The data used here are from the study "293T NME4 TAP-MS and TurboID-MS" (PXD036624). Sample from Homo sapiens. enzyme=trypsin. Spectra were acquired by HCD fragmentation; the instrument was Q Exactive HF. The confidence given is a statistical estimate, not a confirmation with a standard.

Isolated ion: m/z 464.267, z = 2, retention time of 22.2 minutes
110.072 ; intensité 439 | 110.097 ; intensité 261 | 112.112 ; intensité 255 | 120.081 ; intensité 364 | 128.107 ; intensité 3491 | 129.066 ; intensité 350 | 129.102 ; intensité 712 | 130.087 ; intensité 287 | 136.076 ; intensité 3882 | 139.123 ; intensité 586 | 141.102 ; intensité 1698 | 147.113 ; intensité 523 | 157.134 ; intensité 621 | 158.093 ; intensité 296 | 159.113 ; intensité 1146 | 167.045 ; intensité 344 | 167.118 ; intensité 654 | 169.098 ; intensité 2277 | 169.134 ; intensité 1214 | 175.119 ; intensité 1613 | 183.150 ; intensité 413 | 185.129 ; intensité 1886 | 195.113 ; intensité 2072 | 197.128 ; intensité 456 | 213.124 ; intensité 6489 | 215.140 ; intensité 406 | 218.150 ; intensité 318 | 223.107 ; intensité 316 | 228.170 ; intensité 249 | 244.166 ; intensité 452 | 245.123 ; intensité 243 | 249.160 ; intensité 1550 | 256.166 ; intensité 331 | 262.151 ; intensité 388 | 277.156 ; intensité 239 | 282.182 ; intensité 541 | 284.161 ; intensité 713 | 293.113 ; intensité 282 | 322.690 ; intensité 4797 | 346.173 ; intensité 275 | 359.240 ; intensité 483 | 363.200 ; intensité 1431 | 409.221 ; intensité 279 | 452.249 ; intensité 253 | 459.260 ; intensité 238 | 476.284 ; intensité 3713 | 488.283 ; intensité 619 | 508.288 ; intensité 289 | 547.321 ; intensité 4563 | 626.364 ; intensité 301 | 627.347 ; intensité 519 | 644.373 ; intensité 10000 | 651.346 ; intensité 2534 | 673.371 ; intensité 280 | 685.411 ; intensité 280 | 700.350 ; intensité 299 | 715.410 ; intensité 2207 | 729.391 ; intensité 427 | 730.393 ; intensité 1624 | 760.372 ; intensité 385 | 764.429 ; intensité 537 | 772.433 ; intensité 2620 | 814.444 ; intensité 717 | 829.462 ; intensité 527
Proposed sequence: [+42.0106]-LGAPALTSR
Match confidence: good, 90%
PTMs: acetylation on the N-terminus | Molecular formula: C40H70N12O13 | Calculated monoisotopic mass: 926.5185 Da | Matched intensity: 69% | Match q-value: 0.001 | From protein: Serine hydroxymethyltransferase, mitochondrial (SHMT2, P34897) | Residues: 426-434 | Order taken from the database: none
Explained peaks:
- 128.107: a1
- 129.066: int GA
- 141.102: int AP-CO
- 158.093: y1-NH3
- 169.098: int AP
- 175.119: y1
- 185.129: a2
- 195.113: b2-H2O
- 197.128: int LT-H2O
- 213.124: b2
- 215.140: int LT
- 245.123: y2-NH3
- 256.166: a3
- 262.151: y2
- 282.182: int PAL
- 284.161: b3
- 322.690: y6++
- 346.173: y3-NH3
- 363.200: y3
- 452.249: b5
- 459.260: y4-NH3
- 476.284: y4
- 547.321: y5
- 626.364: y6-H2O
- 627.347: y6-NH3
- 644.373: y6
- 715.410: y7
- 772.433: y8